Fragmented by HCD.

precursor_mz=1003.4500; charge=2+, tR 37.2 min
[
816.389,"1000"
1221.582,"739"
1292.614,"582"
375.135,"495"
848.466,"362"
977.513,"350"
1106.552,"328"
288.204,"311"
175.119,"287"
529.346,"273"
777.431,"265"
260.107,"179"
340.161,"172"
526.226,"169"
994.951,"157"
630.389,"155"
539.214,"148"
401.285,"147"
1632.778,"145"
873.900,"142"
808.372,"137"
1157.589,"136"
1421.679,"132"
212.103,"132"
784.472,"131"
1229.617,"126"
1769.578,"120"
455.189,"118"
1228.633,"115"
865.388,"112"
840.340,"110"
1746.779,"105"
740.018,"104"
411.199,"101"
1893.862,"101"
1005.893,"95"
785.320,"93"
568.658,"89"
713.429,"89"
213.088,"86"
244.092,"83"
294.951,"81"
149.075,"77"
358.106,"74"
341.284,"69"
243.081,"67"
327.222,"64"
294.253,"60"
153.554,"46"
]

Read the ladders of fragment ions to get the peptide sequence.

Precursor record: m/z 1003.4500 | charge 2+ | neutral mass 2004.885 Da.

y series, reading in from the C-terminus, initial value water plus a proton (19.018):
y1 175.119: +156.101 = R
y2 288.204: +113.085 = L/I
y3 401.285: +113.081 = L/I
y4 529.346: +128.061 = Q
y5 630.389: +101.043 = T
y6 777.431: +147.042 = M(+15.99)
y7 848.466: +71.035 = A
y8 977.513: +129.047 = E
y9 1106.552: +129.039 = E
y10 1221.582: +115.030 = D
y11 1292.614: +71.032 = A
y ion 1746.779: +454.165 = a gap, left open
From the last y ion to the intact peptide (MH+): 259.11 = perhaps C(+57.02) + V, or M + Q (order unknown)

b ladder (N-terminus first), start = proton (1.007):
b2 260.107: +259.100 = perhaps C(+57.02) + V, or M + Q (order unknown)
b3 375.135: +115.028 = D
b ion 785.320: +410.185 = a gap, left open

From b 375.135, y 1292.614 and the neutral mass: 339.15 = a gap, left open

These singly charged ions give only part of the sequence: <259.100>D<339.15>ADEEAM(+15.99)TQLLR. I and L are not distinguished.

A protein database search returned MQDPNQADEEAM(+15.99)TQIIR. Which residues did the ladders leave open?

The gap of 259.100 is MQ, calculated 259.099.
The gap of 339.15 is PNQ, calculated 339.154.
The whole peptide comes to 2004.888 Da, against 2004.885 measured.

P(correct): 99%
What each peak is: 175.119 (y1+); 288.204 (y2+); 401.285 (y3+); 529.346 (y4+); 630.389 (y5+); 777.431 (y6+); 848.466 (y7+); 977.513 (y8+); 1106.552 (y9+); 1221.582 (y10+); 1292.614 (y11+); 816.389 (y14++); 1746.779 (y15+); 873.900 (y15++); 260.107 (b2+); 375.135 (b3+); 785.320 (b7+); 713.429 (y6-CH4SO+); 784.472 (y7-CH4SO+); 865.388 (y15-NH3++); 243.081 (b2-NH3+); 358.106 (b3-NH3+); 994.951 (p-NH3++); 212.103 (int PN); 213.088 (int DP); 244.092 (int QD); 340.161 (int PNQ); 411.199 (int PNQA); 455.189 (int QDPN); 526.226 (int PNQAD)